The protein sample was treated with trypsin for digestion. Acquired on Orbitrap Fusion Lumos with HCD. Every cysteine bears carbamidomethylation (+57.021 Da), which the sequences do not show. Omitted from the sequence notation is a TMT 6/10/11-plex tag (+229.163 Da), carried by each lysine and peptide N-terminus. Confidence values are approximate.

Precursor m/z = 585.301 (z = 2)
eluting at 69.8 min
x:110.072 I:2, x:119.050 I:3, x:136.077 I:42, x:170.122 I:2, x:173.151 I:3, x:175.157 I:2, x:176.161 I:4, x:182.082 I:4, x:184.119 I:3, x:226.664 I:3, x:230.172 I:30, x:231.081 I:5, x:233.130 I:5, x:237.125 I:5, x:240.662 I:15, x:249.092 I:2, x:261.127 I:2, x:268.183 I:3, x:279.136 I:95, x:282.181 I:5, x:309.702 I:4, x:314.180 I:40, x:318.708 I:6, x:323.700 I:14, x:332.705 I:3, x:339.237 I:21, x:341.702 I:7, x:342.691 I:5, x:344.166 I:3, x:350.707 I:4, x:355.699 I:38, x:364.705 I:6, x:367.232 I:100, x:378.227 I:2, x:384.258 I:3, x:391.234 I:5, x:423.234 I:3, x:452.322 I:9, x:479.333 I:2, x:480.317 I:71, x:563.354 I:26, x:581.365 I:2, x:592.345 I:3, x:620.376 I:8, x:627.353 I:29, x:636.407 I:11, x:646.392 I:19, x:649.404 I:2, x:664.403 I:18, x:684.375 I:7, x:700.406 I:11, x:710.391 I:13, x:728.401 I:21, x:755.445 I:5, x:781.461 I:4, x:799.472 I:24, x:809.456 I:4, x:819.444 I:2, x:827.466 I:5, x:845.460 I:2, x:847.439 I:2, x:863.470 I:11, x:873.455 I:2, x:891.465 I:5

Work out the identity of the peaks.
* 110.07 = Imm-H
* 136.08 = Imm-Y
* 182.08 = y1
* 230.17 = cleaved tag
* 231.08 = M[+15.9949]T-18 internal
* 249.09 = M[+15.9949]T internal
* 261.13 = y2-18
* 279.14 = y2
* 339.24 = a1
* 355.70 = b4-18^2
* 364.71 = b4^2
* 367.23 = b1
* 452.32 = a2
* 480.32 = b2
* 563.35 = b3-64
* 627.35 = b3
* 664.40 = b4-64
* 700.41 = a4
* 710.39 = b4-18
* 728.40 = b4
* 827.47 = b5-64
* 863.47 = a5
* 873.46 = b5-18
* 891.47 = b5

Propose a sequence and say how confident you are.
HLM[+15.9949]TYPY
Match confidence: confident, 99%
Other candidates: none found

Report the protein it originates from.
Carbonic anhydrase (Dhaf_2660, B8FW74), residues 165 to 171.

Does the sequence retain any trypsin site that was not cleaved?
No.

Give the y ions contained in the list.
y1 and y2.